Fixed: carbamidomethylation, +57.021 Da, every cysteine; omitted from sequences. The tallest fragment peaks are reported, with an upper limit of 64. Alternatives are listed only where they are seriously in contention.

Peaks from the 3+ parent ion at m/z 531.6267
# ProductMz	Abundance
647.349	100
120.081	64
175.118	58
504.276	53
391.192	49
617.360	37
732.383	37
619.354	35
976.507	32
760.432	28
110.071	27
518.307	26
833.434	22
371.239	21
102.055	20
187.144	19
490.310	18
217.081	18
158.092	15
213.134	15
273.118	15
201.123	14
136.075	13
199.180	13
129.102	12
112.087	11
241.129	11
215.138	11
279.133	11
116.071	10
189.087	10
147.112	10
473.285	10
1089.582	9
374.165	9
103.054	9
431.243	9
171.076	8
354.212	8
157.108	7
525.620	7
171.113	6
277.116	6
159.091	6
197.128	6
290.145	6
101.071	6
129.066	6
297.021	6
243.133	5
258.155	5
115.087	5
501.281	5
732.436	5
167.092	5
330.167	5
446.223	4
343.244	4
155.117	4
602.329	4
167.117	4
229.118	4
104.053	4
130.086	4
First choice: RTLFEITDLLTDR
Confidence: 99%
PTMs: none | Mass error: +0.8 ppm | Explained intensity: 80% | Cleavages seen: 11 of 12 | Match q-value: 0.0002 | Source protein: Bm10631 (17DIII, Q71TT6) | Taxon: Brugia malayi | Neutral mass: 1591.858 Da
Peak labels: y1 at 175.118, y2 at 290.145, y3 at 391.192, y4 at 504.276, y5 at 617.360, y6 at 732.383, y7 at 833.434, b2 at 258.155, b3 at 371.239, b4 at 518.307, b5 at 647.349, b6 at 760.432, b7++ at 431.243, b8 at 976.507, b9 at 1089.582, y1-H2O at 157.108, y1-NH3 at 158.092, y2-NH3 at 273.118, y3-NH3 at 374.165, b2-NH3 at 241.129, b3-NH3 at 354.212, b4-NH3 at 501.281, a3 at 343.244, a4 at 490.310, a5 at 619.354, a6 at 732.436, parent-H2O+++ at 525.620, TL-CO internal at 187.144, TD-CO internal at 189.087, TL-H2O internal at 197.128, DL-CO internal at 201.123, TL internal at 215.138, TD internal at 217.081, DL internal at 229.118, EI internal at 243.133, FE internal at 277.116, ITD internal at 330.167, immonium E at 102.055, immonium R-NH3 at 112.087, immonium F at 120.081

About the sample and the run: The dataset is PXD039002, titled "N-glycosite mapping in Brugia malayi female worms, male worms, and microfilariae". The sample under study is from Brugia malayi. Experimental condition: material: microfilariae; time: microfilariae; treatment: PNGase F deglycosylation in 18O water; extract: total tryptic peptides (no enrichment). Protease: trypsin. Precursors were fragmented using HCD; instrument: Q Exactive.